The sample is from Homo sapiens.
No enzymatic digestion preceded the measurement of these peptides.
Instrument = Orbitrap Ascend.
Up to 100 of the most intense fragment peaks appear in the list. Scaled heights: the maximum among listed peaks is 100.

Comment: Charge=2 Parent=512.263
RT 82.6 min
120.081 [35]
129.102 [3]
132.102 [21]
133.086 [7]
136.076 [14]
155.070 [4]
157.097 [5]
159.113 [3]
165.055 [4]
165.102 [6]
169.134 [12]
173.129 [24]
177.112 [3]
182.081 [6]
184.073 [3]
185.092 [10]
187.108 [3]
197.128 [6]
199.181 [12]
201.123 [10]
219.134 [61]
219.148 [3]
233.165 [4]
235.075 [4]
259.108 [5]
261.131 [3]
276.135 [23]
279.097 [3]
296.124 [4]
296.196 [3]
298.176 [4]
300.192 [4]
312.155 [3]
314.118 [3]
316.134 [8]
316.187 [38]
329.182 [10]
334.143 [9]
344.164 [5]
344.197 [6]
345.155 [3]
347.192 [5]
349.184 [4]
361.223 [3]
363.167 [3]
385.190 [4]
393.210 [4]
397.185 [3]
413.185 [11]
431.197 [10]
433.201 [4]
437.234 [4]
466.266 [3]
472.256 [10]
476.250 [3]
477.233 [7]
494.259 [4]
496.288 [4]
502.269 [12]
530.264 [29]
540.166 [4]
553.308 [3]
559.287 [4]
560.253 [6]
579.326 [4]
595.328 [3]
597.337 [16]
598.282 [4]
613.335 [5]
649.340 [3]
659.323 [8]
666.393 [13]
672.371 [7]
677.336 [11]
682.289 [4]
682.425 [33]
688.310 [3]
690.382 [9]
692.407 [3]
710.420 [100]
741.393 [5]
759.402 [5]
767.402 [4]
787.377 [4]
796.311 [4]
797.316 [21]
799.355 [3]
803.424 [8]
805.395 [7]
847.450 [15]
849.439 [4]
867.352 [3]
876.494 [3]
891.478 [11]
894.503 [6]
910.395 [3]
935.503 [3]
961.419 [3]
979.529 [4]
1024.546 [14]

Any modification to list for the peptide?
Yes. Present: oxidation on M3.

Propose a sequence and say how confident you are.
VSM[+15.9949]PVFQSL
How sure: almost certain, 99%

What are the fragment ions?
132.102 y1; 219.134 y2; 347.192 y3; 494.259 y4; 690.382 y6; 187.108 b2; 334.143 b3; 431.197 b4; 530.264 b5; 677.336 b6; 805.395 b7; 201.123 y2-H2O; 329.182 y3-H2O; 476.250 y4-H2O; 477.233 y4-NH3; 672.371 y6-H2O; 316.134 b3-H2O; 413.185 b4-H2O; 466.266 b5-CH4SO; 613.335 b6-CH4SO; 659.323 b6-H2O; 741.393 b7-CH4SO; 787.377 b7-H2O; 159.113 a2; 502.269 a5; 649.340 a6; 344.164 int(M[+15.9949]PV); 344.197 int(PVF); 345.155 int(FQS-H2O); 363.167 int(FQS); 472.256 int(PVFQ); 559.287 int(PVFQS); 120.081 immonium F

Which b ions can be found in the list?
b2, b3, b4, b5, b6 and b7.

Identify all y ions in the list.
y1, y2, y3, y4 and y6.